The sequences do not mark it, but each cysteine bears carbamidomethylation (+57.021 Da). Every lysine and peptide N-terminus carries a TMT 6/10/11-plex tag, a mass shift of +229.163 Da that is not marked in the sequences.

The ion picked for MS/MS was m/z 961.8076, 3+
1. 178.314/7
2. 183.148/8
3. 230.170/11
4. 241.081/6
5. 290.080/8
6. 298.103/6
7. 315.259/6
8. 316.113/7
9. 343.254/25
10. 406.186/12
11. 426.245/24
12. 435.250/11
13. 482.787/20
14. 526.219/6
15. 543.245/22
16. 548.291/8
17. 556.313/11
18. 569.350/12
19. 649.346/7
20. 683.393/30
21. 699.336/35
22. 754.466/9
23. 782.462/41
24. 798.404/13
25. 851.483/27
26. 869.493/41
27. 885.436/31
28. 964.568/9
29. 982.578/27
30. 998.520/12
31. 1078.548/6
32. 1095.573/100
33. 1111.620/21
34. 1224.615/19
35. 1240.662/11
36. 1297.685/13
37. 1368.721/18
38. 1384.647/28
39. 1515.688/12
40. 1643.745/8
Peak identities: 406.186 is y3; 543.245 is y4; 699.336 is y6; 798.404 is y7; 885.436 is y8; 998.520 is y9; 1095.573 is y10; 548.291 is y10²⁺; 1224.615 is y11; 1384.647 is y12; 1515.688 is y13; 1643.745 is y15; 343.254 is b1; 569.350 is b3; 683.393 is b4; 782.462 is b5; 869.493 is b6; 982.578 is b7; 1111.620 is b8; 1240.662 is b9; 1297.685 is b10; 1368.721 is b11; 526.219 is y4-NH3; 1078.548 is y10-NH3; 851.483 is b6-H2O; 964.568 is b7-H2O; 315.259 is a1; 754.466 is a5; 290.080 is internal CE; 298.103 is internal EEG-H2O; 316.113 is internal EEG; 230.170 is tag ion
What it could be:
- LPENVSLEEGAMCEPLSVGVHACR | 0.99
Modifications: only the fixed ones; Intensity explained: 87%; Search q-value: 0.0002; Source protein: Sorbitol dehydrogenase (SDH, Q9FJ95); Position in protein: 152-175; Organism: Arabidopsis thaliana; Residues the ladder does not order: P2-E3, G19-V20, A22-R24

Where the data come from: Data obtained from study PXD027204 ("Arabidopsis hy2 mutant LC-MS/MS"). The biological source of the sample is Arabidopsis thaliana. Sample details: strain: Col-4; material: seedlings; genotype: wild type; medium: half-strength Murashige and Skoog, 1% sucrose, agar; fraction: 5. The digest was prepared with trypsin. Instrument: Orbitrap Fusion Lumos (fragmentation by HCD).